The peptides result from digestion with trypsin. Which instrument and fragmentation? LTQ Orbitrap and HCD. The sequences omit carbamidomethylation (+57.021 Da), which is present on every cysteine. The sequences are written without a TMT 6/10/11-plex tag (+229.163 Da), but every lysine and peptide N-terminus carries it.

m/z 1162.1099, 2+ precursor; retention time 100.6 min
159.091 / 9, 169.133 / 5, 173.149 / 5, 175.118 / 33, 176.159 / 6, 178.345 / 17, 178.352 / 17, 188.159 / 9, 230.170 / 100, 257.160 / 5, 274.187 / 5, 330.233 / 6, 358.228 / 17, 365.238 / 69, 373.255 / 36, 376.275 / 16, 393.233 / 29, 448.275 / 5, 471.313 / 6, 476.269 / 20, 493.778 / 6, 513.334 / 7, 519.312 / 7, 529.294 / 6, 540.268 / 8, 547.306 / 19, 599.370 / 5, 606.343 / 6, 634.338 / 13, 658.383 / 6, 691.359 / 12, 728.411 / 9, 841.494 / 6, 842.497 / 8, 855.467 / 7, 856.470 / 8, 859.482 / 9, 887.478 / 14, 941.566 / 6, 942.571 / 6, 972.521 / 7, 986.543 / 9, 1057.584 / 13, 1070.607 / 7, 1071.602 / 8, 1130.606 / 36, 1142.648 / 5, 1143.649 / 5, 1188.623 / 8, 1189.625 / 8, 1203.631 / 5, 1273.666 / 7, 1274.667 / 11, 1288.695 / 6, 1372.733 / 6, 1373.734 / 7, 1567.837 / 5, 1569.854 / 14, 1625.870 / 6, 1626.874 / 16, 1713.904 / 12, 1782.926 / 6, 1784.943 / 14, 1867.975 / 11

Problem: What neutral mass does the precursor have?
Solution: 2322.205 Da, where the mass equals 2 times (m/z − 1.00728).

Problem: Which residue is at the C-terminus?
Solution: R, that is, arginine.

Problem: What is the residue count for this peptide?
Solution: A total of 19 residues.

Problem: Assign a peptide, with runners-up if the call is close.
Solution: YM(ox)ASGPVVAMVWQGLDVVR - almost certain

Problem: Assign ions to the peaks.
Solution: 175.118 = y1+, 274.187 = y2+, 373.255 = y3+, 658.383 = y6+, 972.521 = y8+, 1071.602 = y9+, 1273.666 = y11+, 1372.733 = y12+, 1625.870 = y15+, 393.233 = b1+, 540.268 = b2+, 257.160 = y2-NH3+, 476.269 = b2-CH4SO+, 547.306 = b3-CH4SO+, 634.338 = b4-CH4SO+, 691.359 = b5-CH4SO+, 887.478 = b7-CH4SO+, 986.543 = b8-CH4SO+, 1057.584 = b9-CH4SO+, 1188.623 = b10-CH4SO+, 365.238 = a1+, 159.091 = imm. W, 230.170 = whole tag, 1189.625 = b10-CH4SO+ 13C, 1373.734 = y12+ 13C

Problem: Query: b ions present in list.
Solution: b1 and b2.

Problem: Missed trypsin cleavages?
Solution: Missed sites: 0.

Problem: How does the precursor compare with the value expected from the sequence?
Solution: Computed m/z 1162.1106, giving -0.6 ppm error.